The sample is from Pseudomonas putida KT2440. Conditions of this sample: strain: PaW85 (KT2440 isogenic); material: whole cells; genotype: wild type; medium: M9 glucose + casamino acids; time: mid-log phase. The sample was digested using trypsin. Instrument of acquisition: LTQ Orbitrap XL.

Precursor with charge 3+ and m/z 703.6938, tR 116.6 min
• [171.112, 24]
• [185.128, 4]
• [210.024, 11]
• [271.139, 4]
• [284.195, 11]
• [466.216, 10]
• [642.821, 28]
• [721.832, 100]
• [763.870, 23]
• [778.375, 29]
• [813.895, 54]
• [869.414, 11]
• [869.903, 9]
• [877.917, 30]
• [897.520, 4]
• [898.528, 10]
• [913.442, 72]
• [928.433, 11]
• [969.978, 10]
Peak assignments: y8²⁺ (466.216), y13²⁺ (721.832), y14²⁺ (778.375), y15²⁺ (813.895), y16²⁺ (877.917), y17²⁺ (913.442), y18²⁺ (969.978), b2 (171.112), b3 (284.195), y16-NH3²⁺ (869.414), int AI (185.128), int AQA (271.139)
Proposed peptides:
  VAIAQALPEAVDNGQGDRER, 0.90
Modifications: none | Mass error: -0.7 ppm | Bonds covered: 7 of 19 | From protein: DNA polymerase III subunit gamma/tau (dnaX, Q88F30) | Order not fixed by the main ion series: V1-A2, P8-D12, N13-R20